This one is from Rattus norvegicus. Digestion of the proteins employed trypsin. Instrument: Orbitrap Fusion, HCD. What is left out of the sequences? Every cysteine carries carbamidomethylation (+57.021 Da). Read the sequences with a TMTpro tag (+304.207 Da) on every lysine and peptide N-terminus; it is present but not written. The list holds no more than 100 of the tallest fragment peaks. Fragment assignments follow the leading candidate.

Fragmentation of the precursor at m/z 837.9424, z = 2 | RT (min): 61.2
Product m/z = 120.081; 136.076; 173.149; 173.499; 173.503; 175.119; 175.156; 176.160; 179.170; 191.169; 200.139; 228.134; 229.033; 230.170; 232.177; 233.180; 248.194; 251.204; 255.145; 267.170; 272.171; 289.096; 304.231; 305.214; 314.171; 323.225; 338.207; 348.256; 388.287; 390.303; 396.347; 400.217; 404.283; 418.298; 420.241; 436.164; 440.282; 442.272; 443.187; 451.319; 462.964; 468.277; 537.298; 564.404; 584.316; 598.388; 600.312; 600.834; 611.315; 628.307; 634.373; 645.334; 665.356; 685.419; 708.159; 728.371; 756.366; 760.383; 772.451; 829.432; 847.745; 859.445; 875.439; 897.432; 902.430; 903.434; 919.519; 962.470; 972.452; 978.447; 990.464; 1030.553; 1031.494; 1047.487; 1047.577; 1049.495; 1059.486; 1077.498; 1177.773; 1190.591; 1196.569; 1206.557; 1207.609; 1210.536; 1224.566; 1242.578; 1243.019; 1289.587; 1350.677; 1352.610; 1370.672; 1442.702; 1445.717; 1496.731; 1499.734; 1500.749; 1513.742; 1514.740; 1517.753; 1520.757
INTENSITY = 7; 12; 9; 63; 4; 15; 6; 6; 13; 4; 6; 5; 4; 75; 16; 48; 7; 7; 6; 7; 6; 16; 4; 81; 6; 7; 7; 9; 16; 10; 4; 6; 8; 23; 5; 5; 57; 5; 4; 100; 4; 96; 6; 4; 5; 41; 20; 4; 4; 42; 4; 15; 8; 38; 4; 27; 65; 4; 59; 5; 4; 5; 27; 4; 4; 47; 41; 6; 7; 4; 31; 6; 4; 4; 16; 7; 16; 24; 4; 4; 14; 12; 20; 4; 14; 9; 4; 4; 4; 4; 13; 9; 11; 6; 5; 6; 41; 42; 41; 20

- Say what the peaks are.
  y1 +K = 451.319, y2 +F = 598.388, y3 +S = 685.419, y4 +S = 772.451, y5 +F = 919.519, y6 +Q = 1047.577, y7 +C = 1207.609, b1 +Y = 468.277, b2 +C = 628.307, b3 +Q = 756.366, b4 +F = 903.434, b5 +S = 990.464, b6 +S = 1077.498, b7 +F = 1224.566, y6-NH3 = 1030.553, y7-NH3 = 1190.591, b5-H2O = 972.452, b6-H2O = 1059.486, b7-H2O = 1206.557, a1 = 440.282, a2 = 600.312, a3 = 728.371, a4 = 875.439, a5 = 962.470, a7 = 1196.569, p-NH3²⁺ = 829.432, internal-CQ = 289.096, internal-CQF = 436.164, immonium F = 120.081, immonium Y = 136.076, cleaved tag = 305.214

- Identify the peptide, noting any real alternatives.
  YCQFSSFK
Reliability: 99%

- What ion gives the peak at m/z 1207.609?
  At m/z 1207.609: y7, corresponding to the last 7 residues (CQFSSFK), charge 1+.

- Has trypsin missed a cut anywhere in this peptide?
  No missed cleavages.

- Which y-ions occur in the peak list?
  y1, y2, y3, y4, y5, y6 and y7.